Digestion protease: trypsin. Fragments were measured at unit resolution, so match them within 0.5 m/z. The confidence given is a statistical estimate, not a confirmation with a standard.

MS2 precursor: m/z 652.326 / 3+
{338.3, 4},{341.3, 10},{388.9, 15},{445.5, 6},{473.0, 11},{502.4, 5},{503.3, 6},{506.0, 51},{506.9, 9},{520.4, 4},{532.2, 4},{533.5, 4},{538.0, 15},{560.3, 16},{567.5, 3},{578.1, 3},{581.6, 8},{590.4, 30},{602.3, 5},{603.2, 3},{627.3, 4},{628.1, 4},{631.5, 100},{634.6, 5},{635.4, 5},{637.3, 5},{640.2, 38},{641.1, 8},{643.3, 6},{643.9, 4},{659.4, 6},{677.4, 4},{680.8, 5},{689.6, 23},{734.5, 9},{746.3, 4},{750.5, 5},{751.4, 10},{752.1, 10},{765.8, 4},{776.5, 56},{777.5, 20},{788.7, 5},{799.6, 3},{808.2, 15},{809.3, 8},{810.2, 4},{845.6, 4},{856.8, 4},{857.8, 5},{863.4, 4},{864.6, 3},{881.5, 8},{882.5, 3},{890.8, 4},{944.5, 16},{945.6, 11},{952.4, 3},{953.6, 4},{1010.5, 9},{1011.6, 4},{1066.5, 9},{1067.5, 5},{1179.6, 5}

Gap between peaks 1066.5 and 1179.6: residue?
A difference of 113.1 is observed; it matches leucine or isoleucine (L/I), residue mass 113.1.

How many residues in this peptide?
It contains 17 residues.

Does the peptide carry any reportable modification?
No, nothing to report.

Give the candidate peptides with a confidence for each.
ELDGYVGFANLPNQVYR
P(correct): 0.99

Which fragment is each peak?
338.3 is y2, 388.9 is y6^2, 502.4 is y8^2, 538.0 is y9^2, 560.3 is b5-H2O, 590.4 is b11^2, 640.2 is y11^2, 659.4 is b6-H2O, 677.4 is b6, 689.6 is y12^2, 734.5 is b7, 776.5 is y6, 777.5 is y6 13C, 799.6 is y14^2, 881.5 is b8, 882.5 is b8 13C, 952.4 is b9, 1066.5 is b10, 1067.5 is b10 13C, 1179.6 is b11

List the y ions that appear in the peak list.
y2, y6, y8, y9, y11, y12 and y14.

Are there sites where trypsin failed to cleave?
No.

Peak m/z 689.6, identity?
mz=689.6; ion=y12^2; description=the last 12 residues (VGFANLPNQVYR), charge 2+